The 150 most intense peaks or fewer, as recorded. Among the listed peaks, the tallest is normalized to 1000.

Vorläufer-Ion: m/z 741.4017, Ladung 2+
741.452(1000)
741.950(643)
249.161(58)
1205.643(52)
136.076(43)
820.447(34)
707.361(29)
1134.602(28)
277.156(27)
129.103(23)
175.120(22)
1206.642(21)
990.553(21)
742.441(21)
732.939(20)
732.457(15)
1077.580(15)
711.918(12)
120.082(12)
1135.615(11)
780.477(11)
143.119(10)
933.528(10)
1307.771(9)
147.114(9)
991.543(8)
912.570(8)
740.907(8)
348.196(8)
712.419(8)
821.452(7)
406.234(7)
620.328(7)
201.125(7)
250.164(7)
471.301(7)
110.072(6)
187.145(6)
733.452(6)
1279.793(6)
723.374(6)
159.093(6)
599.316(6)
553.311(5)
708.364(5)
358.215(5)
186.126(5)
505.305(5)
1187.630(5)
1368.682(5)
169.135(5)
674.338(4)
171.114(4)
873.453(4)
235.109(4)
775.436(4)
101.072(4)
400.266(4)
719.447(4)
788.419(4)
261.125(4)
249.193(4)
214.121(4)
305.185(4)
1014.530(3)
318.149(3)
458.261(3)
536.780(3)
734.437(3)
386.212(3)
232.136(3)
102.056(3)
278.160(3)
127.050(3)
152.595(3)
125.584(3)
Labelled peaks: y1-H2O 129.10, immonium Y 136.08, internal GL-CO 143.12, y1 147.11, internal GL 171.11, y2-NH3 201.13, internal YA 235.11, a2 249.16, a2 isotope 250.16, b2 277.16, b2 isotope 278.16, y3 305.19, b3 348.20, y4 406.23, y9-H2O(2+) 458.26, y5 505.31, y6 620.33, y7 707.36, y7 isotope 708.36, b8 775.44, y8 820.45, y8 isotope 821.45, y9 933.53, y10 990.55, y11 1077.58, y12 1134.60, y12 isotope 1135.62, y13-H2O 1187.63, y13 1205.64, y13 isotope 1206.64, y14 1368.68
Proposed peptides:
#1 LYAGSGLLSDVTSAK (99%)
Modifications: none | Formula: C65H108N16O23 | Theoretical neutral mass: 1480.7773 Da | Precursor error: +7.8 ppm | Intensity explained: 20% | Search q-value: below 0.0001 | Precursor neutral mass: 1480.789 Da | Order not fixed by the main ion series: S13-A14

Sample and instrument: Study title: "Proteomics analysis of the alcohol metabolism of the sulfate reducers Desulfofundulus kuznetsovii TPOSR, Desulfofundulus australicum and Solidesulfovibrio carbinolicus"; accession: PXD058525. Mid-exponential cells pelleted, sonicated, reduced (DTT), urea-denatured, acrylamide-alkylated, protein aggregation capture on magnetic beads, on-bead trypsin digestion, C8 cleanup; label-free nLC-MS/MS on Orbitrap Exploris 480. The sample: material: cells; genotype: wild type; treatment: electron donor: methanol; dose: 20 mM; medium: sulfate basal medium with cobalt and vitamin B12; time: mid-exponential phase. The digesting enzyme was trypsin. Spectra were recorded on Orbitrap Exploris 480 using HCD fragmentation.